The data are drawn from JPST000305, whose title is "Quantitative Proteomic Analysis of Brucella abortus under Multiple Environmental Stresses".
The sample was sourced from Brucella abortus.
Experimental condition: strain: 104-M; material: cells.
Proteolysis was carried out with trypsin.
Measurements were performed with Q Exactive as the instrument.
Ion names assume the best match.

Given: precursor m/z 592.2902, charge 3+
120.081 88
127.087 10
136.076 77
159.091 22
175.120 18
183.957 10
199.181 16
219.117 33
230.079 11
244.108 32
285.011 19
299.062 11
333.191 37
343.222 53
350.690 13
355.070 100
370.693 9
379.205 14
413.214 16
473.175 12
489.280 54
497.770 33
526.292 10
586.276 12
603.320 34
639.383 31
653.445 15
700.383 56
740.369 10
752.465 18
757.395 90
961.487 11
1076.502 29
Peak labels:
m/z 175.12: y1 +R
m/z 333.19: y3 +SA
m/z 489.28: y5 +GV
m/z 603.32: y6 +N
m/z 700.38: y7 +P
m/z 350.69: y7++
m/z 757.40: y8 +G
m/z 379.21: y8++
m/z 961.49: y10 +GF
m/z 1076.50: y11 +D
m/z 230.08: b3 +GGD
m/z 473.18: b5 +GW
m/z 740.37: y8-NH3
m/z 370.69: y8-NH3++
m/z 586.28: prec-H2O+++
m/z 244.11: int(GW)
m/z 120.08: F immonium
m/z 159.09: W immonium
Likeliest peptide: GGDGWLIDGFGPNGVSAR
Estimated probability: 99%
Monoisotopic mass: 1773.8434 Da
Share of listed intensity explained: 55%
Bond coverage: 10 of 17
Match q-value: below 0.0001
Protein match: NADH-ubiquinone oxidoreductase chain 5 (nuoL, Q57DU0)
Protein positions: 604-621
Taxon: Brucella abortus
Neutral mass: 1773.849 Da